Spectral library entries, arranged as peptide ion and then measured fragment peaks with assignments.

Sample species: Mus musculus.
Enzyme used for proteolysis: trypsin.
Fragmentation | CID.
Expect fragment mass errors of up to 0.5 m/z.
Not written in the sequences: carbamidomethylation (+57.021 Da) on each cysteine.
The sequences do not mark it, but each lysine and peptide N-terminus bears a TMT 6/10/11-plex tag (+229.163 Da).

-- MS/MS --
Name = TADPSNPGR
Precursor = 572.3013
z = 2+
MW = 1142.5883
Ion m/z | INTENSITY | assignment
----- | ----- | -----
312.2 | 0.014 | 
329.3 | 0.015 | 
331.2 | 0.020 | 
516.2 | 0.012 | 
517.3 | 1.000 | b3
537.4 | 0.012 | 
550.4 | 0.039 | 
557.3 | 0.012 | 
563.5 | 0.072 | precursor-H2O 2+
588.2 | 0.015 | 
609.2 | 0.010 | 
627.2 | 0.870 | y6
628.2 | 0.120 | y6 13C
814.2 | 0.024 | 
815.3 | 0.043 | b6
969.3 | 0.012 | 
986.3 | 0.011 | 
987.4 | 0.014 | 
989.4 | 0.013 | 
Assignment confidence: 98%

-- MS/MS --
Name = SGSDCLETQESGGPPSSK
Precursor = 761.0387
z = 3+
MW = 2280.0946
Ion m/z | INTENSITY | assignment
----- | ----- | -----
324.2 | 0.049 | y4 2+
372.8 | 1.000 | y5 2+
373.9 | 0.031 | 
376.3 | 0.107 | y1
377.3 | 0.037 | y1 13C
401.5 | 0.124 | 
429.7 | 0.062 | y7 2+
463.3 | 0.135 | y2
473.2 | 0.090 | y8 2+
474.1 | 0.040 | 
531.2 | 0.035 | 
531.9 | 0.033 | 
538.0 | 0.064 | 
550.3 | 0.067 | y3
551.2 | 0.032 | y3 13C
560.3 | 0.033 | 
595.4 | 0.033 | 
604.4 | 0.060 | 
647.3 | 0.123 | y4
648.2 | 0.034 | y4 13C
652.4 | 0.102 | y11 2+
659.7 | 0.066 | b10-H2O 2+
669.0 | 0.395 | b10 2+
698.9 | 0.046 | 
703.4 | 0.056 | 
707.2 | 0.076 | 
708.8 | 0.056 | 
712.5 | 0.273 | b11 2+
717.1 | 0.038 | 
718.3 | 0.097 | 
725.4 | 0.040 | 
726.3 | 0.056 | y5-H2O
732.0 | 0.280 | 
737.6 | 0.033 | 
740.7 | 0.050 | b12 2+
743.1 | 0.057 | 
744.3 | 0.565 | y5
745.3 | 0.202 | y5 13C
746.7 | 0.034 | 
749.2 | 0.279 | 
750.5 | 0.034 | 
752.4 | 0.094 | 
755.2 | 0.050 | 
769.6 | 0.190 | b13 2+
801.3 | 0.130 | y6
802.4 | 0.075 | y6 13C
815.2 | 0.050 | 
818.3 | 0.039 | 
849.2 | 0.061 | b6
858.3 | 0.115 | y7
910.0 | 0.092 | b16 2+
945.0 | 0.220 | 
946.4 | 0.054 | 
953.5 | 0.060 | b17 2+
978.3 | 0.162 | b7
979.5 | 0.075 | b7 13C
1074.6 | 0.034 | 
1079.4 | 0.049 | b8
1207.4 | 0.038 | b9
1337.5 | 0.033 | 
1480.5 | 0.036 | b12
1537.5 | 0.233 | b13
1538.6 | 0.218 | b13 13C
1539.7 | 0.051 | 
Assignment confidence: 99%